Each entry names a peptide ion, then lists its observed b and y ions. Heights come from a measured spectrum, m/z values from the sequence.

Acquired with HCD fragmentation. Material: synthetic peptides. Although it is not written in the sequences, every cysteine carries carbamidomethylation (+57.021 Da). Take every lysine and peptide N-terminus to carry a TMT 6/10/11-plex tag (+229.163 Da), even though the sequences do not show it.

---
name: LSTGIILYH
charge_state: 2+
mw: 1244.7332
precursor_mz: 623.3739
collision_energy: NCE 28
msms:
  156.077: 100.00  # y1
  319.140: 48.00  # y2
  343.254: 4.00  # b1
  430.286: 2.00  # b2
  432.224: 16.00  # y3
  531.334: 2.00  # b3
  545.308: 5.00  # y4
  588.355: 9.00  # b4
  701.440: 50.00  # b5
  814.524: 75.98  # b6
  903.493: 2.00  # y8
  927.608: 95.02  # b7
  1090.671: 62.01  # b8

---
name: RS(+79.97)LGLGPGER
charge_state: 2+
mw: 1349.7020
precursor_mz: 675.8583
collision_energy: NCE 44
msms:
  175.119: 100.00  # y1
  304.162: 4.00  # y2
  361.183: 3.00  # y3
  386.271: 29.00  # b1
  418.733: 1.00  # b5 2+
  458.236: 16.00  # y4
  515.257: 15.00  # y5
  628.341: 4.00  # y6
  685.363: 12.00  # y7
  798.447: 14.00  # y8
  893.481: 2.00  # b6

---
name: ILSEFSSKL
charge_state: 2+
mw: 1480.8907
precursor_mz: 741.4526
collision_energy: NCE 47
msms:
  343.254: 100.00  # b1
  456.338: 38.99  # b2
  489.360: 18.99  # y2
  543.370: 31.01  # b3
  576.392: 15.00  # y3
  663.424: 20.00  # y4
  672.413: 37.99  # b4
  810.492: 8.00  # y5
  819.481: 14.00  # b5
  906.513: 8.00  # b6
  939.535: 4.00  # y6
  1026.567: 10.00  # y7
  1139.651: 5.00  # y8

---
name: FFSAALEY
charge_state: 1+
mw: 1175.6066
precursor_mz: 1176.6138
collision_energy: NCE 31
msms:
  611.339: 54.00  # b3
  682.376: 79.98  # b4
  753.413: 100.00  # b5
  866.497: 47.00  # b6
  995.540: 39.99  # b7

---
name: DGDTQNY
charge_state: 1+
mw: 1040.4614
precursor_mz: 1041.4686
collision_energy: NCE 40
msms:
  345.197: 58.98  # b1
  402.219: 12.00  # b2
  517.246: 100.00  # b3
  618.293: 15.00  # b4
  746.352: 11.00  # b5
  860.395: 6.00  # b6

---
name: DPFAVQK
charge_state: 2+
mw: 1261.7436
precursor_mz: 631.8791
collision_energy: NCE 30
msms:
  345.197: 100.00  # b1
  376.276: 15.00  # y1
  442.250: 2.00  # b2
  459.784: 10.00  # y6 2+
  504.334: 17.00  # y2
  589.318: 7.00  # b3
  603.403: 13.00  # y3
  660.355: 12.00  # b4
  674.440: 10.00  # y4
  759.424: 10.00  # b5
  821.508: 3.00  # y5
  887.482: 5.00  # b6
  918.561: 54.00  # y6

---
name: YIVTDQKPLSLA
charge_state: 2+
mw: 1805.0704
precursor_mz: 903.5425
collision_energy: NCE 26
msms:
  393.234: 23.00  # b1
  500.308: 18.01  # y5
  506.318: 28.00  # b2
  605.386: 24.00  # b3
  653.892: 62.99  # b7 2+
  702.419: 6.00  # b8 2+
  706.434: 10.00  # b4
  758.961: 40.99  # b9 2+
  802.477: 60.99  # b10 2+
  821.461: 75.98  # b5
  857.566: 11.00  # y6
  859.019: 100.00  # b11 2+
  949.519: 12.00  # b6
  985.624: 64.01  # y7
  1100.651: 11.00  # y8
  1201.699: 33.01  # y9
  1300.767: 26.00  # y10
  1306.777: 24.00  # b7
  1413.851: 18.99  # y11

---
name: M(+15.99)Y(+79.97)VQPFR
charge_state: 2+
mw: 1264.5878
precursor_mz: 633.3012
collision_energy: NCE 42
msms:
  175.119: 100.00  # y1
  322.187: 7.00  # y2
  377.206: 9.00  # b1
  419.240: 52.98  # y3
  547.299: 9.00  # y4
  620.235: 10.00  # b2
  646.367: 11.00  # y5
  719.304: 8.00  # b3
  847.362: 7.00  # b4
  889.397: 15.00  # y6
  944.415: 3.00  # b5